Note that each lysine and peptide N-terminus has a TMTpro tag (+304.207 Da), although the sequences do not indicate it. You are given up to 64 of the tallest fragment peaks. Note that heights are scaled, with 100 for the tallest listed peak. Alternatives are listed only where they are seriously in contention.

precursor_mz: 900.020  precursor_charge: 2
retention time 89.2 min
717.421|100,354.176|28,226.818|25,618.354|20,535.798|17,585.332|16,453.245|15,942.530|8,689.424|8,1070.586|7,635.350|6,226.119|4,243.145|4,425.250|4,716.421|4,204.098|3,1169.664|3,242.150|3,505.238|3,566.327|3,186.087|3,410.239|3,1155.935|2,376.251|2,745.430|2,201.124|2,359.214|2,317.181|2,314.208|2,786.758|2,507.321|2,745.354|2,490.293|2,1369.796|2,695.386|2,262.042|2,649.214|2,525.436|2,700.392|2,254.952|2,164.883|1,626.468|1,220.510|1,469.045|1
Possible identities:
1. ANQVPQQVLSLLQG | very strong
Modifications: only the fixed ones
Cleavages seen: 9 of 13
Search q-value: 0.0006
Neutral mass: 1798.025 Da
Residues whose order the peaks leave open: P5-Q6, L9-L11, Q13-G14
Fragment ions:
y2-H2O+: 186.087
internal LS: 201.124
y2+: 204.098
internal PQ: 226.119
internal LQ: 242.150
internal LSL: 314.208
y3+: 317.181
internal PQQ: 354.176
b1+: 376.251
internal QVPQ: 453.245
b2+: 490.293
internal PQQVL: 566.327
b3+: 618.354
a4+: 689.424
b4-NH3+: 700.392
b4+: 717.421
b6+: 942.530
b7+: 1070.586
b8+: 1169.664

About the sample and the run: enzyme=trypsin. These spectra were measured on Orbitrap Fusion Lumos.